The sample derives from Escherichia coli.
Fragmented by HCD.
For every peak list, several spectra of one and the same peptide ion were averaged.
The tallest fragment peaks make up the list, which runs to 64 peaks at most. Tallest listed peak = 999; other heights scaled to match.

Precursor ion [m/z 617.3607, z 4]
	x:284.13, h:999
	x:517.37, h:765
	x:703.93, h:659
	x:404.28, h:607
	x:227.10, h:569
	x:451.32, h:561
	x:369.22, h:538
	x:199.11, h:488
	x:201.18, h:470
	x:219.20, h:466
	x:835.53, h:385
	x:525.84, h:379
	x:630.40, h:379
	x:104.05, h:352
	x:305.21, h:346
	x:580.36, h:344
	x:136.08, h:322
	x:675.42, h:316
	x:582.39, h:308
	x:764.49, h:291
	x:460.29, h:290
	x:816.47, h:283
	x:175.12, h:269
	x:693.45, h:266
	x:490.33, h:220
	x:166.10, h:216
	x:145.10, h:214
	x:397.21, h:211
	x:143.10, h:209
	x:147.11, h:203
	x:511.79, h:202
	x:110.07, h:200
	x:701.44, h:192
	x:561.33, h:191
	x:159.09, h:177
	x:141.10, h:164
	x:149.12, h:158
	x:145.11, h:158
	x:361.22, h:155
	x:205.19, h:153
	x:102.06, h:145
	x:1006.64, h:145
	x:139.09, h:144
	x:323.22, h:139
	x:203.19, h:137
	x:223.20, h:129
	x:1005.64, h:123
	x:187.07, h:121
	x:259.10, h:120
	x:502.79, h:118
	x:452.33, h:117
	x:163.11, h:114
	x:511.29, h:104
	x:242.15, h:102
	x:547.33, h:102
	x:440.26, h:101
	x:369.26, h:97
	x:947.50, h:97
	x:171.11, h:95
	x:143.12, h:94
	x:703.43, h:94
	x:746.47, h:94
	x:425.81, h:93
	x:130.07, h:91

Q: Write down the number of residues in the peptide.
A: Residues: 18.

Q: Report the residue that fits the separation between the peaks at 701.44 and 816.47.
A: The separation is 115.03, consistent with aspartate (D) at residue mass 115.03.

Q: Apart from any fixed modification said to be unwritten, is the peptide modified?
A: Yes, it bears an iTRAQ 8-plex tag on the N-terminus and an iTRAQ 8-plex tag on K1.

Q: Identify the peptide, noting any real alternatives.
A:
#1 [iTRAQ8plex]-K[iTRAQ8plex]IEALADGIMDAGLVSVR - 99%

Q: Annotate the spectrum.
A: imm. E (102.06) | imm. M (104.05) | y1 (175.12) | int AGL (242.15) | tag ion (305.21) | y3 (361.22) | b1^2 (369.26) | b2^2 (425.81) | y4 (460.29) | b3^2 (490.33) | b4^2 (525.84) | b5^2 (582.39) | y6 (630.40) | b7^2 (675.42) | y7 (701.44) | b8^2 (703.93) | y8 (816.47) | y9 (947.50)

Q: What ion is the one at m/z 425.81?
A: mz=425.81; ion=b2^2; description=the first 2 residues (KI), charge 2+